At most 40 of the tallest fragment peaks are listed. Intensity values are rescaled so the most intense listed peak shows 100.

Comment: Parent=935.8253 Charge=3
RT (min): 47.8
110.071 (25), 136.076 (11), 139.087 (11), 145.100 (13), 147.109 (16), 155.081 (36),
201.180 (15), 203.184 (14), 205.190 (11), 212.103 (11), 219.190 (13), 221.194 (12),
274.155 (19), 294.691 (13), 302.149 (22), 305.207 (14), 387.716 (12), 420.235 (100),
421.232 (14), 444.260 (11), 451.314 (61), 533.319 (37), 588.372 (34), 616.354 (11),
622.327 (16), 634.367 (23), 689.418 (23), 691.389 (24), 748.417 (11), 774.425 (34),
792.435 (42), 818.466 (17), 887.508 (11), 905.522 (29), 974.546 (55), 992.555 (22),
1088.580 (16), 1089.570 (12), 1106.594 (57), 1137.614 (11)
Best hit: (+304.21)-DITGTLSNPGFFNYGVETHK(+304.21) (0.99)
Modified residues: an iTRAQ 8-plex tag on the N-terminus and an iTRAQ 8-plex tag on K20
Theoretical neutral mass: 2804.4595 Da
Error: -1.9 ppm
Explained intensity: 79%
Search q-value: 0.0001
Measured neutral mass: 2804.454 Da
Ions assigned: immonium H (110.071) | immonium Y (136.076) | int(PG) (155.081) | int(NP) (212.103) | y2++ (294.691) | int(PGF) (302.149) | b1+ (420.235) | y1+ (451.314) | b2+ (533.319) | y2+ (588.372) | b3-H2O+ (616.354) | b3+ (634.367) | y3+ (689.418) | b4+ (691.389) | b5-H2O+ (774.425) | b5+ (792.435) | y4+ (818.466) | b6-H2O+ (887.508) | b6+ (905.522) | y6+ (974.546) | b7+ (992.555) | b8-H2O+ (1088.580) | b8-NH3+ (1089.570) | b8+ (1106.594) | y7+ (1137.614)

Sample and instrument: Organism: Capra hircus. The digest was prepared with trypsin. MS/MS acquired on Q Exactive HF.